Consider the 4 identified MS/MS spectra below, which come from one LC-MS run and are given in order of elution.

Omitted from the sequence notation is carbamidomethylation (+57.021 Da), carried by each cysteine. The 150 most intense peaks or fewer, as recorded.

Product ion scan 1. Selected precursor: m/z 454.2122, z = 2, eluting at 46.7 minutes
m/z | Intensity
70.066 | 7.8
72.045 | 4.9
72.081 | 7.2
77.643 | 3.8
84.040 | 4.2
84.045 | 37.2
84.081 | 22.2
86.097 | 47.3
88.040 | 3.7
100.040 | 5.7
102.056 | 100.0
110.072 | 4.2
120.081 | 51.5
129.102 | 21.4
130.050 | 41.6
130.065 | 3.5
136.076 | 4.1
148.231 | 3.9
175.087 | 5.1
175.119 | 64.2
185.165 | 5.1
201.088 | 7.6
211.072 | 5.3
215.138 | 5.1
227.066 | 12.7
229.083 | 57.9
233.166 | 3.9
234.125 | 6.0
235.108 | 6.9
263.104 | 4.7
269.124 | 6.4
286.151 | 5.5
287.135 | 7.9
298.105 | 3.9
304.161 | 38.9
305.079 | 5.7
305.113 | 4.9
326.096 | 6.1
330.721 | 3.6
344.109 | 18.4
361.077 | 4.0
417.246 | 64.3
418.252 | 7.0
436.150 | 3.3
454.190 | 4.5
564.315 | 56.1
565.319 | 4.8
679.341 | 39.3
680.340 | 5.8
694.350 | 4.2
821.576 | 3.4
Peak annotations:
175.119  y1
304.161  y2
417.246  y3
564.315  y4
679.341  y5
100.040  b1
229.083  b2
344.109  b3
286.151  y2-18
287.135  y2-17
211.072  b2-18
326.096  b3-18
72.045  a1
201.088  a2
235.108  int DF-28
263.104  int DF
84.045  immonium E-18
86.097  immonium L/I
88.040  immonium D
102.056  immonium E
120.081  immonium F
418.252  y3 iso1
565.319  y4 iso1
680.340  y5 iso1
Candidate peptides:
1. (+27.99)-AEDFLER 0.85
Elemental formula: C39H58N10O15 | Monoisotopic mass: 906.4083 Da | Protein: 40S ribosomal protein S9 (SMACR_05394, A0A8S8ZKU2) | Protein positions: 99-105

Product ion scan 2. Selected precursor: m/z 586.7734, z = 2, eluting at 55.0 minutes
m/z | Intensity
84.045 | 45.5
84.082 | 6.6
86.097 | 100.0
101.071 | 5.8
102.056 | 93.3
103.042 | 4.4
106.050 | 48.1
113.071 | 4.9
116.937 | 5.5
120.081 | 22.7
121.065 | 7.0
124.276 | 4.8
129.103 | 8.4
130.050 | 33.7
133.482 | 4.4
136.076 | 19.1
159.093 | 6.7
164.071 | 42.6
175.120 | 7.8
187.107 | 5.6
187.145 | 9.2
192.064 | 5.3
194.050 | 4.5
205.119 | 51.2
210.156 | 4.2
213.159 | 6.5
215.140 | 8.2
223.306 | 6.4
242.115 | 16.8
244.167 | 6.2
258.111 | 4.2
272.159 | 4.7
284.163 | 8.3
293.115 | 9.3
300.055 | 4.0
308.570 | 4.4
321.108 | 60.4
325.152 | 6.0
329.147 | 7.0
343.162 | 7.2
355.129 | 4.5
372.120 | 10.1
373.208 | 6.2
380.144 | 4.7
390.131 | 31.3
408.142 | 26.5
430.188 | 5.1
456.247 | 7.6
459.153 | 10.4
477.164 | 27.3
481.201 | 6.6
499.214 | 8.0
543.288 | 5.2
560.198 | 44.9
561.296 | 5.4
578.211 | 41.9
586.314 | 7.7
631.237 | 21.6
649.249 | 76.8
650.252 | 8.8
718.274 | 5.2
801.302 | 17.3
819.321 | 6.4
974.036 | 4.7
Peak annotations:
106.050  y1
205.119  y2
192.064  b1
321.108  b2
408.142  b3
187.107  y2-18
390.131  b3-18
477.164  b4-18
578.211  b5-18
649.249  b6-18
164.071  a1
293.115  a2
380.144  a3
187.145  int TI-28
213.159  int IV
215.140  int TI
373.208  int ASTI
84.045  immonium E-18
86.097  immonium L/I
102.056  immonium E
136.076  immonium Y
650.252  b6-18 iso1
Candidate peptides:
1. (+27.99)-YESSTASTIVS 0.90
Elemental formula: C49H77N11O22 | Monoisotopic mass: 1171.5245 Da | Protein: Small ribosomal subunit protein uS15 N-terminal domain-containing protein (SMACR_00420, A0A8S8ZUF8) | Protein positions: 141-151

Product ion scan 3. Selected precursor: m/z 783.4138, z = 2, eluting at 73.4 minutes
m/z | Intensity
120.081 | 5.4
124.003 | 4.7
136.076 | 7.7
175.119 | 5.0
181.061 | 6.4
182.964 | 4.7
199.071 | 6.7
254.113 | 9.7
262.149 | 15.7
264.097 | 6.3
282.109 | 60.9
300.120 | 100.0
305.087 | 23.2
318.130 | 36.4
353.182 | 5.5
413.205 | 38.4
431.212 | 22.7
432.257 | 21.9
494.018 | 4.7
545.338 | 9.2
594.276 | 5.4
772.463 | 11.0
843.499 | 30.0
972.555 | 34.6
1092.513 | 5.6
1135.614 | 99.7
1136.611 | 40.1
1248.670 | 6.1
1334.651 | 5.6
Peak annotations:
175.119  y1
262.149  y2
432.257  y4
545.338  y5
772.463  y7
843.499  y8
972.555  y9
1135.614  y10
1248.670  y11
318.130  b3
431.212  b4
594.276  b5
199.071  b2-18
300.120  b3-18
413.205  b4-18
136.076  immonium Y
1136.611  y10 iso1
Candidate peptides:
1. (+27.99)-STTIYEANILGISR 0.85
Elemental formula: C68H112N18O24 | Monoisotopic mass: 1564.8097 Da | Protein: Hypervirulence associated protein TUDOR domain-containing protein (SMACR_12085, A0A8S8ZD80) | Protein positions: 66-79

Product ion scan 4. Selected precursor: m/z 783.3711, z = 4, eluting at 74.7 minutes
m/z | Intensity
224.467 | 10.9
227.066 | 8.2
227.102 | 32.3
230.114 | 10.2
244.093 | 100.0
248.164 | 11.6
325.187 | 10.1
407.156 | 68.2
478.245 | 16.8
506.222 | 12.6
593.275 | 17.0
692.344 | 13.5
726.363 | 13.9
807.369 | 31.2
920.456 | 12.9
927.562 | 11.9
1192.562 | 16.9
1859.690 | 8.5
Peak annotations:
248.164  y2
478.245  y4
593.275  y5
692.344  y6
807.369  y7
920.456  y8
1192.562  y11
244.093  b2
407.156  b3
506.222  b4
227.066  b2-17
227.102  int PE
230.114  int TQ
Candidate peptides:
1. DQYVPEISALDFTQNSESGQLDVDTETK selected as M+1 0.85
Elemental formula: C133H205N33O54 | Monoisotopic mass: 3128.4310 Da | Protein: 40S ribosomal protein S17 (SMACR_07374, A0A8S8ZJZ2) | Protein positions: 82-109

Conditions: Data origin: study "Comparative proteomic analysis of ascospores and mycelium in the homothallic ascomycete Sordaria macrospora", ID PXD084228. The sample comes from Sordaria macrospora. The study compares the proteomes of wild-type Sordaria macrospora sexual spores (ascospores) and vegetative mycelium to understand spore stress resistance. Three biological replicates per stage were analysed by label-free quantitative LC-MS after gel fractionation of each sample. Sample conditions: genotype: wild type; medium: SWG medium. Digested with trypsin. Instrument: Q Exactive HF; fragmentation: HCD.